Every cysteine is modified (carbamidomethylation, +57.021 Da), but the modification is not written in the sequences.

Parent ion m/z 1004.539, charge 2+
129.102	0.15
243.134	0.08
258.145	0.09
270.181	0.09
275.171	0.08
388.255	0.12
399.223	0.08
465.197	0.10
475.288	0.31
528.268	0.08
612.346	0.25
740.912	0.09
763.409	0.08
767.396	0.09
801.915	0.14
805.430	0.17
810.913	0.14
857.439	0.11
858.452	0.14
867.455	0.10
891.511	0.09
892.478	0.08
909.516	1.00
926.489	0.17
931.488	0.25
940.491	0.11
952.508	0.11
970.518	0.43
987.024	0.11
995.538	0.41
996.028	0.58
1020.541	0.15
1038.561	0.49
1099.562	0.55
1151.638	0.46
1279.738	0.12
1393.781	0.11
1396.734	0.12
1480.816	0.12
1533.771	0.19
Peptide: GVLEESNKIEPSLHSLQK, very strong
PTMs: none | Cleavages seen: 14 of 17 | Order not fixed by the main ion series: G1-V2, P11-L13
Identified fragments: 909.52 y8 | 996.03 prec-17^2+ | 1099.56 b10 | 1038.56 y9 | 1151.64 y10 | 970.52 b9 | 995.54 prec-18^2+ | 475.29 y4 | 612.35 y5 | 931.49 b17^2+ | 1533.77 b14 | 805.43 y14^2+ | 926.49 y16^2+ | 1020.54 y9-18 | 129.10 a2 | 810.91 b15^2+ | 801.92 b15-18^2+ | 858.45 b16-18^2+ | 1480.82 y13 | 388.26 y3 | 1279.74 y11 | 1396.73 b13 | 857.44 b8 | 952.51 b9-18 | 1393.78 y12 | 867.46 b16^2+ | 740.91 y13^2+ | 767.40 b14^2+ | 270.18 b3 | 891.51 y8-18 | 258.15 y2-17 | 528.27 b5 | 399.22 b4 | 275.17 y2 | 243.13 internal-LE | 892.48 y8-17

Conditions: The sample analysed here came from Homo sapiens. Precursors were fragmented using HCD.